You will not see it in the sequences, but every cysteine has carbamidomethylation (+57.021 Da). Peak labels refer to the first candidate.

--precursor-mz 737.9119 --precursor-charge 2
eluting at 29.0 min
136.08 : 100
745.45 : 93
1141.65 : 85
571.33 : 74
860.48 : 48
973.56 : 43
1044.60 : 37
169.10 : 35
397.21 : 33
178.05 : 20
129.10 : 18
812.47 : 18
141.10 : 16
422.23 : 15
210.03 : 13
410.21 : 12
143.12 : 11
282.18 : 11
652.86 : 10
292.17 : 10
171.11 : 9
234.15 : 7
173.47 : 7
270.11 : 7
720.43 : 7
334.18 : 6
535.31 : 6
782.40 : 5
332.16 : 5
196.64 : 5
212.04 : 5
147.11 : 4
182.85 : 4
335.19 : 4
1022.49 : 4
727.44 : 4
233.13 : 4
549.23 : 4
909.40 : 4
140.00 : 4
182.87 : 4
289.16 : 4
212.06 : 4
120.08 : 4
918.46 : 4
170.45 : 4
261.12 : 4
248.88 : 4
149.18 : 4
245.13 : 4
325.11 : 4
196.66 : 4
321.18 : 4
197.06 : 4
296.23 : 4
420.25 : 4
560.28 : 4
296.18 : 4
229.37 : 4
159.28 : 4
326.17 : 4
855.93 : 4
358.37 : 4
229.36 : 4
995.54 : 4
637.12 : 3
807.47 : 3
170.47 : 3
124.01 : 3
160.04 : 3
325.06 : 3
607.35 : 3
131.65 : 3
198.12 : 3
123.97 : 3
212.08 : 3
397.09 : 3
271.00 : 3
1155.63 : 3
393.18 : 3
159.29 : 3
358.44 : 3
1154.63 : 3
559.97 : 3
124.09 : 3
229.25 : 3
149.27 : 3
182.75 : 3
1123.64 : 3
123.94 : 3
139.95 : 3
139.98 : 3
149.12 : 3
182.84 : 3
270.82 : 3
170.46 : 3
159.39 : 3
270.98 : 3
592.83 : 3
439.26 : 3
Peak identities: 129.10 (y1-H2O) | 136.08 (imm(Y)) | 141.10 (int. PA-CO) | 143.12 (a2) | 147.11 (y1) | 169.10 (int. PA) | 171.11 (b2) | 233.13 (int. YP-CO) | 234.15 (y2) | 261.12 (int. YP) | 282.18 (int. PAI) | 326.17 (int. IDP) | 332.16 (int. YPA) | 334.18 (b3) | 335.19 (y3) | 397.21 (int. PAID) | 422.23 (y4) | 439.26 (int. IDPL) | 535.31 (y5) | 571.33 (y11^2+) | 607.35 (int. PAIDPL) | 652.86 (y12^2+) | 727.44 (y7-H2O) | 745.45 (y7) | 860.48 (y8) | 973.56 (y9) | 1044.60 (y10) | 1123.64 (y11-H2O) | 1141.65 (y11)
Top hit: GLYPAIDPLLSTSK
Estimated confidence: near certain
Mods: none
Molecular formula: C68H111N15O21
Calculated mass: 1473.8079 Da
Intensity explained: 69%
Bond coverage: 11 of 13
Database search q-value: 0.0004
Neutral mass: 1473.809 Da

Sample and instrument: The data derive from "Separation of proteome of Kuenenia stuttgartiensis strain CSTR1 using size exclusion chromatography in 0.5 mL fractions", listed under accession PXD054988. Taxon: Candidatus Kuenenia stuttgartensis. French press lysis, SEC (Superdex 200, 100 mM ammonium bicarbonate), GAPDH internal standard, DTT/IAA, trypsin digestion, C18 desalting, nano-LC-MS/MS on Orbitrap Fusion, 60 min gradient. Sample conditions: run type: fraction series; strain: CSTR1; material: cell extract; extract: size exclusion fraction F18 (0.5 mL); fraction: F18. The proteins underwent trypsin digestion. Data were collected with HCD fragmentation on Orbitrap Fusion.